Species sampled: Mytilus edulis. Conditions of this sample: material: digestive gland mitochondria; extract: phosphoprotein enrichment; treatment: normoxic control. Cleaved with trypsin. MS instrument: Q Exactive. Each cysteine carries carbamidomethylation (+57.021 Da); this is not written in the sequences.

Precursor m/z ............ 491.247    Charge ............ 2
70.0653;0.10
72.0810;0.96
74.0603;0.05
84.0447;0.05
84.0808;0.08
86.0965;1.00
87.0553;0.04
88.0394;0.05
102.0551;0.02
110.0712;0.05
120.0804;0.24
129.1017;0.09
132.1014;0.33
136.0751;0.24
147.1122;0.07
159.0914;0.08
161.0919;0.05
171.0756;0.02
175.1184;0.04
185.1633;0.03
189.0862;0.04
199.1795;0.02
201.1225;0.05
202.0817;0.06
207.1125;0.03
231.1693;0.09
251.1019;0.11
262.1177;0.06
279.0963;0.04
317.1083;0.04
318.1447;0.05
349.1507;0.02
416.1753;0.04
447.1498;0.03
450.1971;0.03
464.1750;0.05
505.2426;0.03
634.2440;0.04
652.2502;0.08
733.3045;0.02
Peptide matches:
1. TSFNSDVVI - 0.99
Chemical formula: C43H68N10O16
Calculated monoisotopic mass: 980.4815 Da
Intensity explained: 74%
Protein: NDUFB6 (MEDL_17043, A0A8S3R5L2)
Position in protein: 193-201
Species: Mytilus edulis
Measured neutral mass: 980.479 Da
Assignments: 132.1014 (y1), 231.1693 (y2), 189.0862 (b2), 450.1971 (b4), 652.2502 (b6), 171.0756 (b2-H2O), 318.1447 (b3-H2O), 634.2440 (b6-H2O), 74.0603 (a1), 161.0919 (a2), 202.0817 (NS internal), 262.1177 (FN internal), 317.1083 (NSD internal), 349.1507 (SFN internal), 416.1753 (NSDV internal), 464.1750 (FNSD internal), 72.0810 (imm. V), 86.0965 (imm. L/I), 87.0553 (imm. N), 88.0394 (imm. D), 120.0804 (imm. F)